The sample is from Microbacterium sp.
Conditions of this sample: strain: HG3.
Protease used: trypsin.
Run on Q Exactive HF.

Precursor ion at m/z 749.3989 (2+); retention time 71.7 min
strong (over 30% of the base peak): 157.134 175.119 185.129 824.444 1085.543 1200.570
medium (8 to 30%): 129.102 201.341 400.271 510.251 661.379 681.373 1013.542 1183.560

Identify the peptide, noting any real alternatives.
ALLDNFYFNPKR - near certain

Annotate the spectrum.
157.13 is a2+ | 175.12 is y1+ | 185.13 is b2+ | 400.27 is y3+ | 510.25 is b5-NH3+ | 661.38 is y5+ | 824.44 is y6+ | 1085.54 is y8+ | 1183.56 is y9-NH3+ | 1200.57 is y9+

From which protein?
DNA-directed RNA polymerase subunit beta (NMQ05_03935, A0ACD4B8C8, Microbacterium maritypicum), residues 282 to 293 (not unique: other genes encoding it, 1).

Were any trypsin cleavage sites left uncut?
Yes, 1; the enzyme did not cut after K11.